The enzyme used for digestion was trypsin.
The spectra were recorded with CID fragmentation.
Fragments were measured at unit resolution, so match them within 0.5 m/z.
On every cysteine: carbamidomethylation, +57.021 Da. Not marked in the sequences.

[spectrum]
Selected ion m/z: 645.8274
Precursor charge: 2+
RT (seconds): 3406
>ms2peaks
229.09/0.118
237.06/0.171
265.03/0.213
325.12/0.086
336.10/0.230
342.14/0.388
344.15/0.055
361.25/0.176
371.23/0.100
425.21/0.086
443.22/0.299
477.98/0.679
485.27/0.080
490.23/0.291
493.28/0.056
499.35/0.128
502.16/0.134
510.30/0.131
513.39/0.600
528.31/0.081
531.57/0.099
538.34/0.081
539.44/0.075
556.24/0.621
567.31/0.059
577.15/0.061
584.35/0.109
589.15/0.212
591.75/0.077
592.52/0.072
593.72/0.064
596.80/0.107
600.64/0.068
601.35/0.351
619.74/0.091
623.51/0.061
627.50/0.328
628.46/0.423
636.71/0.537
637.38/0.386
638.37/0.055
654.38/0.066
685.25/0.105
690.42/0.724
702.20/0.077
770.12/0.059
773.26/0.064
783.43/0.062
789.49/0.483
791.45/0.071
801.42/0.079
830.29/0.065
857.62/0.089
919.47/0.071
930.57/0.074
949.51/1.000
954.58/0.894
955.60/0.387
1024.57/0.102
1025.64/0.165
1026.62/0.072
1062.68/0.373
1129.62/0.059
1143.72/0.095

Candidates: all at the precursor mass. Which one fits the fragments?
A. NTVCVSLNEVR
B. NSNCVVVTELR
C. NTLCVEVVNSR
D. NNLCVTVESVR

Answer: D
In terms of matched b and y ions, the counts are 2 for A, 2 for B, 2 for C and 15 for D.

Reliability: 0.99
Explained peaks:
* 361.25 = y3+
* 490.23 = y4+
* 690.42 = y6+
* 789.49 = y7+
* 949.51 = y8+
* 1062.68 = y9+
* 229.09 = b2+
* 342.14 = b3+
* 502.16 = b4+
* 601.35 = b5+
* 801.42 = b7+
* 930.57 = b8+
* 344.15 = y3-NH3+
* 325.12 = b3-NH3+
* 485.27 = b4-NH3+
* 584.35 = b5-NH3+
* 685.25 = b6-NH3+
* 783.43 = b7-H2O+
* 636.71 = parent-H2O++